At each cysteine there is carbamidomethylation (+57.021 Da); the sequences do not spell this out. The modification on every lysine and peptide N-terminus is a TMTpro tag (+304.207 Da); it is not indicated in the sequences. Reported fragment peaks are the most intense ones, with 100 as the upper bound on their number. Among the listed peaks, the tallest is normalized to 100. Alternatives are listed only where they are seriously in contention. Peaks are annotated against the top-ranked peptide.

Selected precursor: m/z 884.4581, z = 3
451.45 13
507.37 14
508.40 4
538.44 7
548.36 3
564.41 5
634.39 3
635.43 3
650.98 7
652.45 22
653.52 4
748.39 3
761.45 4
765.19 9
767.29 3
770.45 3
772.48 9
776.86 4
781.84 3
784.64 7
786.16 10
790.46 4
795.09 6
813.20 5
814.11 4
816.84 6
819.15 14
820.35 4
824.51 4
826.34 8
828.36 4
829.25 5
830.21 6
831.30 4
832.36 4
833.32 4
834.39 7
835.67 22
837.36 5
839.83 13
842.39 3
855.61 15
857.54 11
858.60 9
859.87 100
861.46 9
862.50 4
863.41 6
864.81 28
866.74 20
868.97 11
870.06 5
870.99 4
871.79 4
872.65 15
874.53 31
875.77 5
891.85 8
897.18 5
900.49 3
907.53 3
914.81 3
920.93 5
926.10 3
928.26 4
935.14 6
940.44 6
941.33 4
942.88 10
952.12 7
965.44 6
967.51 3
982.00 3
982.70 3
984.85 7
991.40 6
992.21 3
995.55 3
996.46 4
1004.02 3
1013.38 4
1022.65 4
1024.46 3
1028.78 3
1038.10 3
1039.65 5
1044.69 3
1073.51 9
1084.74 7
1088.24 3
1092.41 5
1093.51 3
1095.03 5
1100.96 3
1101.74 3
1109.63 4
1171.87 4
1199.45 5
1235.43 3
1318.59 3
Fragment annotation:
  451.45 y1 +K
  538.44 y2 +S
  652.45 y3 +N
  1109.63 y8
  1073.51 y18 2+
  507.37 b2 +TT
  772.48 b5 +PPA
  1084.74 b8 +SPQ
  634.39 y3-H2O
  508.40 b2 13C
  653.52 y3 13C
ID: TTPPASPQSFGS[+79.9663]GSLSINSK - low; alternatively TTPPASPQS[+79.9663]FGSGSLSINSK - very low; alternatively TTPPASPQSFGSGS[+79.9663]LSINSK - very low
The peaks do not settle the modification site.
Measured neutral mass: 2650.352 Da

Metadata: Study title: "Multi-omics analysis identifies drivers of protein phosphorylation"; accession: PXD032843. This sample is of Mus musculus origin. Conditions of this sample: strain: Collaborative Cross strains (mixed in multiplex); material: kidney; treatment: fasted 6 hours; extract: Fe-NTA phosphopeptide enrichment; multiplexed samples: male and female mice of 58 Collaborative Cross strains plus pooled reference. Proteolytic enzyme: trypsin. Method used for fragmentation: CID. Fragment tolerance: 0.5 m/z.